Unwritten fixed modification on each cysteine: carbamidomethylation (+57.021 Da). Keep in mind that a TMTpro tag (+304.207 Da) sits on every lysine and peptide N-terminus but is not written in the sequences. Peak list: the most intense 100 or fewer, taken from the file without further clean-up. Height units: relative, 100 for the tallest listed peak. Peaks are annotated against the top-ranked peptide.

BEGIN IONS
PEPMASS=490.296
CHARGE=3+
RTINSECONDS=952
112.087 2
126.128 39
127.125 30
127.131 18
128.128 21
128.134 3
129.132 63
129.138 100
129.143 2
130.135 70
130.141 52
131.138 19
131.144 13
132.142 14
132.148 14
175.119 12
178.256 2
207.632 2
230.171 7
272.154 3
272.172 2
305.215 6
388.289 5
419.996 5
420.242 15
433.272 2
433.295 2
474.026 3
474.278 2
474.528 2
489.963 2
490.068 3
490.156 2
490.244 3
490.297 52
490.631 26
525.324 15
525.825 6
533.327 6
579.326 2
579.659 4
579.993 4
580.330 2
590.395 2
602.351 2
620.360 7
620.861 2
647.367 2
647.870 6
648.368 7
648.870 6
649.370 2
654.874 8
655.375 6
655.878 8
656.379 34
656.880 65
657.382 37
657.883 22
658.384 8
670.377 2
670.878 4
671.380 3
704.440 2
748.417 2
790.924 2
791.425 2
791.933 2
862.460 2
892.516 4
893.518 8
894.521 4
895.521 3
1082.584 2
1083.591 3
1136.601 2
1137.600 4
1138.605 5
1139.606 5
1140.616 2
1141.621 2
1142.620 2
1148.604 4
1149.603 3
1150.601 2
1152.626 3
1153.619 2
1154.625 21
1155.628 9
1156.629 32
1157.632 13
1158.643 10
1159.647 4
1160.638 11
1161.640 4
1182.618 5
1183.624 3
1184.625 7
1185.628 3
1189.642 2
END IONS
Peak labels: 175.119 -> y1, 525.324 -> y6^2, 420.242 -> b1, 533.327 -> b2, 620.360 -> b3, 748.417 -> b4, 862.460 -> b5, 590.395 -> y2-NH3, 704.440 -> y3-NH3, 602.351 -> b3-H2O, 490.297 -> precursor^3, 112.087 -> imm R-NH3, 305.215 -> intact tag, 126.128 -> reporter, 127.125 -> reporter, 127.131 -> reporter, 128.128 -> reporter, 128.134 -> reporter, 129.132 -> reporter, 129.138 -> reporter, 129.143 -> reporter, 130.135 -> reporter, 130.141 -> reporter, 131.138 -> reporter, 131.144 -> reporter, 132.142 -> reporter, 132.148 -> reporter, 490.631 -> precursor^3 isotope, 525.825 -> y6^2 isotope
Putative peptide: DISQNKR (0.99)
Elemental formula: C50[13C]14H111N15[15N]4O19
Matched intensity: 57%
Cleavages seen: 6 of 6
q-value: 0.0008
Residues the ladder does not order: none

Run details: Organism(s): Mus musculus. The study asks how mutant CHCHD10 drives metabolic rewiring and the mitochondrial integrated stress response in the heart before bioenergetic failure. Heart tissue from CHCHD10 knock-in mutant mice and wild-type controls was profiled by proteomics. The sample: material: heart. Proteolysis: trypsin. The instrument was Orbitrap Fusion Lumos, and the fragmentation method was HCD.